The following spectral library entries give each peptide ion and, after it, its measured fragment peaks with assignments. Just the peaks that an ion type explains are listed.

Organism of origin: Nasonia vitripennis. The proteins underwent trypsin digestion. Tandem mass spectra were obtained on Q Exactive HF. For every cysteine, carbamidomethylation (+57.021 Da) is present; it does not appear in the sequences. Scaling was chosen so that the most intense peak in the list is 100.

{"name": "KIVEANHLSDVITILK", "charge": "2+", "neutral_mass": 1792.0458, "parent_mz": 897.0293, "mz": [129.102,147.112,242.185,260.196,341.254,373.279,474.327,541.335,554.291,603.826,638.351,660.370,686.481,701.886,710.891,758.428,767.441,767.935,776.439,792.435,823.966,832.984,888.529,905.524,1001.626,1107.583,1138.674,1206.646,1252.723,1319.740,1323.754,1402.771,1420.771,1452.814,1533.862,1551.891], "h": [64.13,31.08,14.15,62.20,13.60,25.26,37.01,13.97,18.97,40.28,14.26,35.42,17.57,100.00,53.76,36.49,20.66,22.61,38.56,15.97,13.17,16.32,71.54,23.26,22.52,25.31,21.04,17.75,19.76,28.29,21.69,13.79,16.68,16.45,19.28,13.66], "ion": ["y1-H2O","y1","b2","y2","b3","y3","y4","b5","b10++","b11++","b6-NH3","b12++","y6","b13-H2O++","b13++","b14-H2O++","b14++","y14-NH3++","y14++","b7","b15++","y15++","y8","b8","y9","b10","y10","b11","y11","b12","y12","b13-H2O","b13","y13","b14","y14"]}
Reliability: 0.99

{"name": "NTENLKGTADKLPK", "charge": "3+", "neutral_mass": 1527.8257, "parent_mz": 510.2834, "mz": [129.102,130.086,147.113,188.103,216.098,226.155,244.165,357.246,504.610,592.852,648.863,657.374,707.895,829.480], "h": [100.00,19.24,34.23,30.38,18.09,21.12,76.78,11.88,17.79,23.50,12.98,28.37,22.11,27.48], "ion": ["y1-H2O","y1-NH3","y1","a2","b2","y2-H2O","y2","y3","prec-NH3+++","y11++","y12-NH3++","y12++","y13++","y8"]}
Reliability: 0.99

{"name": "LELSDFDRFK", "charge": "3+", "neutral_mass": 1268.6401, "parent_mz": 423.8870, "mz": [102.055,120.081,129.102,147.113,173.129,201.123,215.139,225.123,243.134,356.692,414.205,450.282,457.722,514.264,565.308,569.779,578.781,712.378,827.406,896.425,914.436], "h": [8.63,100.00,6.99,5.94,9.92,6.23,65.28,5.88,22.50,8.14,6.85,12.10,22.50,18.51,8.68,13.26,6.07,19.21,18.14,4.82,37.70], "ion": ["immonium E","immonium F","y1-H2O","y1","int. LS-CO","int. LS","a2","b2-H2O","b2","y5++","y6++","y3","y7++","y8++","y4","y9-H2O++","y9++","y5","y6","y7-H2O","y7"]}
Reliability: 0.99

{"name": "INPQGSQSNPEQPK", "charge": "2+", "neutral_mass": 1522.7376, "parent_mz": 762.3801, "mz": [129.102,147.113,198.123,211.106,226.118,226.155,228.134,244.165,283.140,370.174,598.315,640.298,648.812,799.389,927.456,1014.489,1071.497,1296.614], "h": [19.08,5.71,4.71,3.84,25.88,4.37,13.81,35.01,3.21,3.77,23.11,17.37,100.00,11.00,4.80,5.36,36.96,16.39], "ion": ["y1-H2O","y1","int. PQ-CO","b2-NH3","int. PQ","y2-H2O","b2","y2","int. PQG","int. PQGS","y5","y12-NH3++","y12++","y7","y8","y9","y10","y12"]}
Reliability: 0.98

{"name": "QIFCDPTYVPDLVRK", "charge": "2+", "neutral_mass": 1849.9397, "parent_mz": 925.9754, "mz": [129.102,136.076,147.113,197.128,214.155,224.139,242.150,276.064,372.191,389.218,423.133,515.367,594.342,646.262,647.256,664.278,727.446,805.409,826.516,916.974,917.473,989.584,1090.623,1124.524,1187.677,1302.710,1462.742,1609.812], "h": [20.32,23.44,10.22,13.01,39.03,7.95,27.47,14.06,10.32,14.00,28.73,18.58,19.84,22.92,14.42,10.64,82.58,11.62,22.59,30.66,55.14,12.40,7.40,8.28,100.00,20.76,17.32,27.11], "ion": ["y1-H2O","immonium Y","y1","int. VP","a2","b2-H2O","b2","int. CD","b3-NH3","b3","int. FCD","y4","y10++","b5-H2O","b5-NH3","b5","y6","y13++","y7","prec-H2O++","prec-NH3++","y8","y9","b9","y10","y11","y12","y13"]}
Reliability: 0.99

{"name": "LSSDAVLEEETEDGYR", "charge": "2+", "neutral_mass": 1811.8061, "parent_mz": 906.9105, "mz": [136.075,173.128,175.119,201.123,361.133,373.170,395.202,474.216,545.289,555.274,573.284,740.318,869.358,998.401,1127.445,1240.530,1339.608,1410.653], "h": [16.38,10.96,27.17,10.44,17.40,11.82,31.18,17.18,10.96,13.87,14.89,12.21,17.72,36.21,58.79,100.00,35.38,10.80], "ion": ["immonium Y","a2","y1","b2","int. SSDA","int. SDAV","y3","b5","a6","b6-H2O","b6","y6","y7","y8","y9","y10","y11","y12"]}
Reliability: 0.99